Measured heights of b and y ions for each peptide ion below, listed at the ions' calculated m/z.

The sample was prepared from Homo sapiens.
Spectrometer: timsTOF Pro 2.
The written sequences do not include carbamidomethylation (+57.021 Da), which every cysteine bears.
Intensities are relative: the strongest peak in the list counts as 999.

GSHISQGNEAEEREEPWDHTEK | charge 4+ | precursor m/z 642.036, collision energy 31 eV
```text
282.120   420 (b3+)
377.203   594 (y3+)
395.204   159 (b4+)
455.704   753 (b9++)
456.714   999 (y7++)
514.262   159 (y4+)
610.294   188 (b6+)
620.265   898 (b12++)
629.289   594 (y5+)
667.316   449 (b7+)
728.329   391 (y11++)
828.368   695 (y13++)
892.890   362 (y14++)
978.422   782 (y16++)
```

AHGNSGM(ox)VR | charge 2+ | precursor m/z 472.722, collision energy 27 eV
```text
209.103   330 (b2+)
266.125   282 (b3+)
274.187   239 (y2+)
380.168   229 (b4+)
421.223   404 (y3+)
467.200   154 (b5+)
478.244   324 (y4+)
524.221   255 (b6+)
565.276   255 (y5+)
671.257   53 (b7+)
679.319   287 (y6+)
736.341   999 (y7+)
```

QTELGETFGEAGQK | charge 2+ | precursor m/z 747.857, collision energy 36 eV
```text
332.193   749 (y3+)
359.156   780 (b3+)
403.230   812 (y4+)
472.240   702 (b4+)
529.262   656 (b5+)
589.294   999 (y6+)
736.362   640 (y7+)
759.352   375 (b7+)
837.410   453 (y8+)
963.442   343 (b9+)
966.453   765 (y9+)
1023.474   812 (y10+)
```

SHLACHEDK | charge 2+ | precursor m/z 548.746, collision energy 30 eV
```text
225.098   863 (b2+)
338.182   491 (b3+)
391.182   339 (y3+)
409.219   186 (b4+)
528.241   169 (y4+)
688.272   999 (y5+)
759.309   728 (y6+)
872.393   406 (y7+)
950.378   186 (b8+)
```

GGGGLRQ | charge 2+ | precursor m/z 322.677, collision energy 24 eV
```text
229.093   778 (b4+)
303.178   369 (y2+)
416.262   377 (y3+)
473.283   573 (y4+)
530.305   999 (y5+)
```

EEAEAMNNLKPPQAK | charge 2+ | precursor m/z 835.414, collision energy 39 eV
```text
259.092   303 (b2+)
443.261   598 (y4+)
459.172   89 (b4+)
530.209   303 (b5+)
540.314   999 (y5+)
668.409   419 (y6+)
775.293   241 (b7+)
781.493   357 (y7+)
889.336   98 (b8+)
895.536   89 (y8+)
1002.420   223 (b9+)
1009.579   268 (y9+)
1140.619   98 (y10+)
```